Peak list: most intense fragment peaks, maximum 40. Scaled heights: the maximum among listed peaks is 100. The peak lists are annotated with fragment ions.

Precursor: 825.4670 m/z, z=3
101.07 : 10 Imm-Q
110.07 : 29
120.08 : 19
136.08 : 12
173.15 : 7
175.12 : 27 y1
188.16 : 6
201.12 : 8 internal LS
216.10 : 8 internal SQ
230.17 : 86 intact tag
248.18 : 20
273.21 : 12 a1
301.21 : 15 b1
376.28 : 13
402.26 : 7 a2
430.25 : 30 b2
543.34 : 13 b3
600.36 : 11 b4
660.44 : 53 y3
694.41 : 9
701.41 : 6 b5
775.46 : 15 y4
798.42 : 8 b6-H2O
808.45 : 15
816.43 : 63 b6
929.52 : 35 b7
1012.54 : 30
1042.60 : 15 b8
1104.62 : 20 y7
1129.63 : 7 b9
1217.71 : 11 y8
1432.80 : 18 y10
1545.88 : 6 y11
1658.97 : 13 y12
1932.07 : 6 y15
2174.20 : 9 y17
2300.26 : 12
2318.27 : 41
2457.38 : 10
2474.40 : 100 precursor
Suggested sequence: [TMT6plex]-AELGTDLLSQLSLEDQK[TMT6plex]R
ID confidence: 99%
PTMs: a TMT 6/10/11-plex tag on the N-terminus and a TMT 6/10/11-plex tag on K17
Chemical formula: C101[13C]8H186N26[15N]2O36
Calculated monoisotopic mass: 2473.3794 Da
Error: -0.1 ppm
Explained intensity: 73%
Source protein: Structural maintenance of chromosomes protein 3 (SMC3, Q9UQE7)
Position in protein: 779-796
Observed mass: 2473.379 Da
Order not fixed by the main ion series: S12-E14, Q16-K17

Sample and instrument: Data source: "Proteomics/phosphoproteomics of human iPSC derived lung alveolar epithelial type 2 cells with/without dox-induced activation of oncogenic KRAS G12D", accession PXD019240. Derived from Homo sapiens. The sample: strain: iPSC line with NKX2-1 GFP and SFTPC tdTomato reporters; material: iPSC-derived alveolar epithelial type 2 cells; genotype: doxycycline-inducible KRAS G12D in AAVS1; extract: whole proteome; tmt mix: doxycycline vs vehicle. The protein sample was treated with trypsin for digestion. Measured on Q Exactive HF-X. These are deconvoluted peaks, so an ion of higher charge, the precursor included, can appear at its 1+ m/z.